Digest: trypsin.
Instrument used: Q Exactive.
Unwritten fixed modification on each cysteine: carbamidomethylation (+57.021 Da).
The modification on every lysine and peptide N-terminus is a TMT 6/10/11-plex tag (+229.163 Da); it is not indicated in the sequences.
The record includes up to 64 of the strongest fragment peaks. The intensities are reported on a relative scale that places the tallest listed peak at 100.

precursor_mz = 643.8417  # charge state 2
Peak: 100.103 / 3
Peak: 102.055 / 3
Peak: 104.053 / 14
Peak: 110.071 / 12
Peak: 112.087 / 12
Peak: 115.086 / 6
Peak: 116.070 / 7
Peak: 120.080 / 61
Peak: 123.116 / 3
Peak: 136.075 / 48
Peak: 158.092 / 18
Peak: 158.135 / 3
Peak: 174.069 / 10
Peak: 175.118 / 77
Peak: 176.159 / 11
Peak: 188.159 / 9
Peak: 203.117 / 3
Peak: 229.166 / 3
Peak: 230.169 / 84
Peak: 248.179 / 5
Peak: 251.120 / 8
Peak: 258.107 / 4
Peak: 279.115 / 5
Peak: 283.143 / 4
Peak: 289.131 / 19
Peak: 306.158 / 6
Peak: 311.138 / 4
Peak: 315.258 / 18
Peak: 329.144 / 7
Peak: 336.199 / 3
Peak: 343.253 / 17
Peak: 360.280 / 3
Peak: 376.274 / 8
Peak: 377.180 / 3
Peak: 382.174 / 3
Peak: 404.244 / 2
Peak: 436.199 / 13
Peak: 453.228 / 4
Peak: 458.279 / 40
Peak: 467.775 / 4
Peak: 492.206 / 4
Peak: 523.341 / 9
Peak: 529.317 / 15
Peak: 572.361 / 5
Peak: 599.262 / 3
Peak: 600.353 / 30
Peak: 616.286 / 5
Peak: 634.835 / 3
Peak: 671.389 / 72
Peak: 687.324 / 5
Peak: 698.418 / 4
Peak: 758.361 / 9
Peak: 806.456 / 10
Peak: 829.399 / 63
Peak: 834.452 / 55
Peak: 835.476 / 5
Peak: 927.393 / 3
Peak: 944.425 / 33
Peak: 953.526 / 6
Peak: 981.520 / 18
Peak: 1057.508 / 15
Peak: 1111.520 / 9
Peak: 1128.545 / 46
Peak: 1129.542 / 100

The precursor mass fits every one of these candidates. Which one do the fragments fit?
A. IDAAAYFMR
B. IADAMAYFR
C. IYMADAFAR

Select A (IDAAAYFMR).

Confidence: 0.99
Annotated peaks: 104.053 -> Imm-M; 112.087 -> Imm-R-NH3; 120.080 -> Imm-F; 136.075 -> Imm-Y; 158.092 -> y(1)-NH3; 175.118 -> y(1); 230.169 -> whole tag; 251.120 -> FM-CO internal; 258.107 -> DAA internal; 279.115 -> FM internal; 283.143 -> YF-CO internal; 289.131 -> y(2)-NH3; 306.158 -> y(2); 311.138 -> YF internal; 315.258 -> a(1); 329.144 -> DAAA internal; 343.253 -> b(1); 377.180 -> AAAY internal; 382.174 -> AYF internal; 436.199 -> y(3)-NH3; 453.228 -> y(3); 458.279 -> b(2); 529.317 -> b(3); 572.361 -> a(4); 599.262 -> y(4)-NH3; 600.353 -> b(4); 616.286 -> y(4); 634.835 -> precursor-H2O²⁺; 671.389 -> b(5); 687.324 -> y(5); 758.361 -> y(6); 806.456 -> a(6); 829.399 -> y(7); 834.452 -> b(6); 927.393 -> y(8)-NH3; 944.425 -> y(8); 953.526 -> a(7); 981.520 -> b(7)